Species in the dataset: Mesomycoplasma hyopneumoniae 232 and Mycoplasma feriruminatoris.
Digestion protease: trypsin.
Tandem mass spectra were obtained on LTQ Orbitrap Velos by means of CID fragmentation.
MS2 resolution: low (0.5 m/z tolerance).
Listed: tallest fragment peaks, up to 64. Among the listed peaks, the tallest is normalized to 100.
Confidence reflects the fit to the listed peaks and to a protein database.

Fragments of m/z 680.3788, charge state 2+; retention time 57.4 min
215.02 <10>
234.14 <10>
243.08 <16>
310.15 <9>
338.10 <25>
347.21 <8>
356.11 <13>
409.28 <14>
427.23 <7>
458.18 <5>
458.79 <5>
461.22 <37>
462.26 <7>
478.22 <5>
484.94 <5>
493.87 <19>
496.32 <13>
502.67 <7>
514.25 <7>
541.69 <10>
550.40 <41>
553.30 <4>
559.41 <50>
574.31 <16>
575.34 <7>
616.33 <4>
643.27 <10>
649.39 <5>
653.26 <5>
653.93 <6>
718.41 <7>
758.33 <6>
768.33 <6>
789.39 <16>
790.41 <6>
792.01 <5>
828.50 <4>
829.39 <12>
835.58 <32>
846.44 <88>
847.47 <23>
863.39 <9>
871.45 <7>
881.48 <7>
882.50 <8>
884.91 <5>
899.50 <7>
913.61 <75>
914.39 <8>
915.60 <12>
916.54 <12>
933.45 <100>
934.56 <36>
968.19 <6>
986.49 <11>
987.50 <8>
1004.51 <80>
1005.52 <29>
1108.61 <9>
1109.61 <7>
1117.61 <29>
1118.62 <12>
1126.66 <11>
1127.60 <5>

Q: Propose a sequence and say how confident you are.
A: EIIASGNTINLSK
ID confidence: 99%

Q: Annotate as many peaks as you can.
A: {"a2": 215.02, "y2": 234.14, "b2": 243.08, "b3-H2O or y6++": 338.10, "y3": 347.21, "b3": 356.11, "b4-H2O": 409.28, "b4": 427.23, "y4": 461.22, "y4 M+1": 462.26, "y10-H2O++": 493.87, "b5-H2O": 496.32, "y10++": 502.67, "b5": 514.25, "y11-H2O++": 550.40, "b6-H2O": 553.30, "y11++": 559.41, "y5": 574.31, "y5 M+1": 575.34, "a8": 758.33, "b8-H2O": 768.33, "y7": 789.39, "y7 M+1": 790.41, "y8-H2O": 828.50, "y8-NH3": 829.39, "y8": 846.44, "y8 M+1": 847.47, "a9": 871.45, "b9-H2O": 881.48, "b9-NH3": 882.50, "b9": 899.50, "y9": 933.45, "y9 M+1": 934.56, "y10-H2O": 986.49, "y10": 1004.51, "y10 M+1": 1005.52, "b11-H2O": 1108.61, "y11": 1117.61, "y11 M+1": 1118.62, "b11": 1126.66, "b11 M+1": 1127.60}

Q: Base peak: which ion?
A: m/z 933.45 corresponds to y9, i.e. the last 9 residues (SGNTINLSK), charge 1+.